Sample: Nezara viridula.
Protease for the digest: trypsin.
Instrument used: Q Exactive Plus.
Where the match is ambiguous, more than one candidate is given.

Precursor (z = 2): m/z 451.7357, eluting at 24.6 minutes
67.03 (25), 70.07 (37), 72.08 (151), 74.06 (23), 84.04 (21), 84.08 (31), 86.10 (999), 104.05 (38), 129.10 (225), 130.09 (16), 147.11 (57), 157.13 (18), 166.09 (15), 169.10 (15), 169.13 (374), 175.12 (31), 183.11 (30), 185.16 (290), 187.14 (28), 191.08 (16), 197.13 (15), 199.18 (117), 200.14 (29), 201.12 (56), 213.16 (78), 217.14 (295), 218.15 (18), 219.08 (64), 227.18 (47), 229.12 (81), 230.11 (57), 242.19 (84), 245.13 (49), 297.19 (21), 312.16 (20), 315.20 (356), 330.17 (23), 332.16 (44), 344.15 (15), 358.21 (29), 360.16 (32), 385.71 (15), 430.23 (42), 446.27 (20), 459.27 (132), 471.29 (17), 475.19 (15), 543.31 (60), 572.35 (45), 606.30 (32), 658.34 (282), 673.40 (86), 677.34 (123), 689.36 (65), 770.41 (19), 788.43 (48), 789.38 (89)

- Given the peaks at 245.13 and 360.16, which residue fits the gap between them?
  The residue matching the gap of 115.03 is aspartate (D), residue mass 115.03.

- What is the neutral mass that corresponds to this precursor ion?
  The expression (m/z − 1.00728) × 2 evaluates to 901.457 Da.

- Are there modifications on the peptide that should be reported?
  The answer is no.

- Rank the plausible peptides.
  {"LMDIDPAK": "near certain"}

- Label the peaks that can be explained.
  70.07 -> immonium P; 84.08 -> immonium K-NH3; 86.10 -> immonium L/I; 104.05 -> immonium M; 129.10 -> y1-H2O; 130.09 -> y1-NH3; 147.11 -> y1; 169.10 -> int(PA); 200.14 -> y2-H2O; 201.12 -> y2-NH3; 217.14 -> a2; 218.15 -> y2; 229.12 -> int(DI); 245.13 -> b2; 297.19 -> y3-H2O; 315.20 -> y3; 332.16 -> a3; 344.15 -> int(DID); 360.16 -> b3; 430.23 -> y4; 475.19 -> int(MDID); 543.31 -> y5; 658.34 -> y6; 789.38 -> y7

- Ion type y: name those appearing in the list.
  y1, y2, y3, y4, y5, y6 and y7.

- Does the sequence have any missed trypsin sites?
  No site was missed.